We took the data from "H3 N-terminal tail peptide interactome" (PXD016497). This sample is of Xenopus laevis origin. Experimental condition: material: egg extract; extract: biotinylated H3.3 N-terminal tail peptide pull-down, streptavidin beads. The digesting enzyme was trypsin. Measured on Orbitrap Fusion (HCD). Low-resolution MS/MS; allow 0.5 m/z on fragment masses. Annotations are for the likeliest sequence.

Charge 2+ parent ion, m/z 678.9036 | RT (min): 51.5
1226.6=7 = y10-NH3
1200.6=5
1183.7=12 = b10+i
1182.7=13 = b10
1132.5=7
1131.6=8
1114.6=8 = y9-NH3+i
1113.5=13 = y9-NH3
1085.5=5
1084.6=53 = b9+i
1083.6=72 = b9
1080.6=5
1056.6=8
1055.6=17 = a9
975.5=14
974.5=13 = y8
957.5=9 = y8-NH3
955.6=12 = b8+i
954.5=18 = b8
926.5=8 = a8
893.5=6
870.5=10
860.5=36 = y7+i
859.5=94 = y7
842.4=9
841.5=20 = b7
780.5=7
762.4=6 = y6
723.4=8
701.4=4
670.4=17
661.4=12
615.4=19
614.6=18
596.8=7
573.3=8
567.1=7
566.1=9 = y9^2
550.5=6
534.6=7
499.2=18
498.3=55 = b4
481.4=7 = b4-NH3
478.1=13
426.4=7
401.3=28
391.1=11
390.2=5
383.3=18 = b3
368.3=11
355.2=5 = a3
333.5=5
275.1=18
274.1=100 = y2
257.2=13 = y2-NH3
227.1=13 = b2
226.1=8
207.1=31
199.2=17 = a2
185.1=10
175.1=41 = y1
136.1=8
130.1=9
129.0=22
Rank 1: ILRDPVFLEVR (confidence 99%)
Mods: none
Bonds covered: 8 of 10
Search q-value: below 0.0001
Source protein: Zona pellucida sperm-binding protein 4 (zp4.S, Q91673)
Protein positions: 337-347
Organism: Xenopus laevis
Observed mass: 1355.793 Da
Residues whose order the peaks leave open: V6-F7